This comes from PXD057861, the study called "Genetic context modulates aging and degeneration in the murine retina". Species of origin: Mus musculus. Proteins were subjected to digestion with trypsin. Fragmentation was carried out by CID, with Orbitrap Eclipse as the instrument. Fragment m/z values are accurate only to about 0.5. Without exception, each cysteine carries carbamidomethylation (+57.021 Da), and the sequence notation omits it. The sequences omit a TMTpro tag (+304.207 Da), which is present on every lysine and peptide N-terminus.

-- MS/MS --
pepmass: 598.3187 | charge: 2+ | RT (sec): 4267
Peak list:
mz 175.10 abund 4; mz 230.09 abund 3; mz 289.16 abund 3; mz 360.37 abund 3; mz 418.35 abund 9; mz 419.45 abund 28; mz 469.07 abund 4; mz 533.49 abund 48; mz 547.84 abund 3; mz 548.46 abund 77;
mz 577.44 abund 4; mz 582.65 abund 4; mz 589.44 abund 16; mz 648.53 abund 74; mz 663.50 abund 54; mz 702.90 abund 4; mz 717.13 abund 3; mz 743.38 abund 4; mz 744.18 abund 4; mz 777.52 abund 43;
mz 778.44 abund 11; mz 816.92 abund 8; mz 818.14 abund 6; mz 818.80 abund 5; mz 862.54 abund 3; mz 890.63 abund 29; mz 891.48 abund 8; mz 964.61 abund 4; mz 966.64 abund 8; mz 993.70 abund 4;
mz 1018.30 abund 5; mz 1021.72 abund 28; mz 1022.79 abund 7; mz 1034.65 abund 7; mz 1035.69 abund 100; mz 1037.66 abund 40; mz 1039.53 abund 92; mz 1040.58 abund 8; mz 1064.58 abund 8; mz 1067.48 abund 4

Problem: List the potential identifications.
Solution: LDDELMR
How sure: very strong, 99%

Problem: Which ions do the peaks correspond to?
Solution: 418.35: b1, 419.45: y3, 533.49: b2, 548.46: y4, 589.44: precursor-H2O^2, 648.53: b3, 663.50: y5, 777.52: b4, 778.44: y6, 862.54: a5, 890.63: b5, 891.48: b5 isotope, 993.70: a6, 1021.72: b6, 1022.79: b6 isotope

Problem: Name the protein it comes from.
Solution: Ketimine reductase mu-crystallin (Crym, O54983), residues 235 to 241.

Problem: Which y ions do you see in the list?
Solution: y3, y4, y5 and y6.